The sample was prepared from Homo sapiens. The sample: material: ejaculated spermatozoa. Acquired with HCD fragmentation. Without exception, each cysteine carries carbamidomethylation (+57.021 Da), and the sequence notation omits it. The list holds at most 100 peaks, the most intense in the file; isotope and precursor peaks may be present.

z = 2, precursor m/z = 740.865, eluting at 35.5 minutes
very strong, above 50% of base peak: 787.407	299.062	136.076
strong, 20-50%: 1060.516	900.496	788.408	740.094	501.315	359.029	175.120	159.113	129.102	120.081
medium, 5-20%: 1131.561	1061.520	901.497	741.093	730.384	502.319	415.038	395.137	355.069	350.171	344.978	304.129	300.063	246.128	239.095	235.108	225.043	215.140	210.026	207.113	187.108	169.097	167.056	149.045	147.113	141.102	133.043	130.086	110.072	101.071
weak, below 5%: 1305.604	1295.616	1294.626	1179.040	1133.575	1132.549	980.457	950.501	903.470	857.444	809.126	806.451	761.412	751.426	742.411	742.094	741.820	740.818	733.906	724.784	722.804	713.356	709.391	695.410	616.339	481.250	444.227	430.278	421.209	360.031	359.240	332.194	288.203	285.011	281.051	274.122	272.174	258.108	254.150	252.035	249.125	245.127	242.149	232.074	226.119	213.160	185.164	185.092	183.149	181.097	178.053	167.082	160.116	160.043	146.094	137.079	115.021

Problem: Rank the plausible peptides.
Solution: {"SVYACLGNDAAAIR": "very strong, 99%"}

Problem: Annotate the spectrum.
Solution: 133.043 [imm. C(cam)], 136.076 [imm. Y], 137.079 [imm. Y M+1], 159.113 [a2], 160.116 [a2 M+1], 169.097 [b2-H2O], 175.120 [y1], 187.108 [b2], 207.113 [int. YA-CO], 232.074 [int. AC], 235.108 [int. YA], 246.128 [int. CL-CO], 258.108 [int. DAA], 274.122 [int. CL], 288.203 [y2], 350.171 [b3], 359.240 [y3], 395.137 [int. YAC], 421.209 [b4], 430.278 [y4], 501.315 [y5], 502.319 [y5 M+1], 616.339 [y6], 713.356 [y7-NH3], 730.384 [y7], 787.407 [y8], 788.408 [y8 M+1], 900.496 [y9], 901.497 [y9 M+1], 1060.516 [y10], 1061.520 [y10 M+1], 1131.561 [y11], 1294.626 [y12]

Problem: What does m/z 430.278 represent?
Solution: At m/z 430.278: y4, corresponding to the last 4 residues (AAIR), charge 1+.

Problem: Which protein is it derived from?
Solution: Nucleoporin NUP188 (NUP188, Q5SRE5), residues 885 to 898.